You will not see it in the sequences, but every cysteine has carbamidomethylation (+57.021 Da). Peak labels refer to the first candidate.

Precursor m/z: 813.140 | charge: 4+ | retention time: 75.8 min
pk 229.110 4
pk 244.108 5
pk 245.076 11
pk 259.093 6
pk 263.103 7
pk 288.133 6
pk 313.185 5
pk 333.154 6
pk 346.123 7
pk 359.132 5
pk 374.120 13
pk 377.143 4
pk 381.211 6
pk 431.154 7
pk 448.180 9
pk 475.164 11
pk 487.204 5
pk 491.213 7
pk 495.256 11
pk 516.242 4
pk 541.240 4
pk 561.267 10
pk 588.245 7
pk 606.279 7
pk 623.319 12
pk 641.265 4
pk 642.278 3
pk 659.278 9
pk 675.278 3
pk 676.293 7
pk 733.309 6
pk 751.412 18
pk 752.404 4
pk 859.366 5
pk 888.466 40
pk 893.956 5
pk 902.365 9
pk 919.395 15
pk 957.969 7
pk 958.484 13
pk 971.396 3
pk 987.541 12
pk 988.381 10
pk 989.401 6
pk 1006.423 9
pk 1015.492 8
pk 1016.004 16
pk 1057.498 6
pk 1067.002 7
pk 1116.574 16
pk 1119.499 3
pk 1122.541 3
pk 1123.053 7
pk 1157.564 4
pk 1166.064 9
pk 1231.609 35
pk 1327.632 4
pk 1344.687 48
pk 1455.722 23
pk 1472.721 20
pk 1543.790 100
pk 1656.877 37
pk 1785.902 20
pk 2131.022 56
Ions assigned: 381.211 y3, 495.256 y4, 623.319 y5, 751.412 y6, 888.466 y7, 987.541 y8, 1116.574 y9, 1231.609 y10, 1344.687 y11, 1472.721 y12, 1543.790 y13, 1656.877 y14, 1785.902 y15, 957.969 y16++, 1015.492 y17++, 2131.022 y18, 1122.541 y19++, 1166.064 y20++, 333.154 b3, 448.180 b4, 561.267 b5, 676.293 b6, 733.309 b7, 919.395 b8, 1006.423 b9, 1119.499 b10, 606.279 y5-NH3, 1455.722 y12-NH3, 1057.498 y18-NH3++, 1157.564 y20-NH3++, 431.154 b4-NH3, 659.278 b6-NH3, 902.365 b8-NH3, 989.401 b9-NH3, 244.108 internal GW, 245.076 internal DE, 259.093 internal EE, 263.103 internal FD, 313.185 internal IAQ, 346.123 internal TDE, 359.132 internal DGW, 374.120 internal DEE, 377.143 internal NFD, 475.164 internal TDEE, 487.204 internal DEEI, 491.213 internal FDLD
Best match: ANFDLDGWSLTDEEIAQIDEVHKQNSFK
Confidence: 99%
Next best: -
Matched intensity: 86%; Bond coverage: 23 of 27; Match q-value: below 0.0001; From protein: NADP-dependent oxidoreductase domain-containing protein (SMACR_01090, A0A8S8ZGU4); Taxon: Sordaria macrospora; Measured neutral mass: 3248.531 Da; Residues the ladder does not order: A1-F3, S26-K28

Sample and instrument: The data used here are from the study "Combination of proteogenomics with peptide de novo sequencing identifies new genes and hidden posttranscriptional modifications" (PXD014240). The biological material was derived from Sordaria macrospora. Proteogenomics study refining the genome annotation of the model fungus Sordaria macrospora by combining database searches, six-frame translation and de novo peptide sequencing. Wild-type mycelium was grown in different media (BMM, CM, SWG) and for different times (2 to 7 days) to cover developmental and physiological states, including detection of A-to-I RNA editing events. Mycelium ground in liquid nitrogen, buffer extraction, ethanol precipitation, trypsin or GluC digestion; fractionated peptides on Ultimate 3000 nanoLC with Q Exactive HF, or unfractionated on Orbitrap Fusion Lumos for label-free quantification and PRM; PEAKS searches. Recorded for this sample: strain: R19027 (wild type); genotype: wild type; genome: PRJNA391581; material: mycelium; time: 7 days; medium: BMM liquid medium; method: trypsin digestion, pH 8. The protein sample was treated with trypsin for digestion.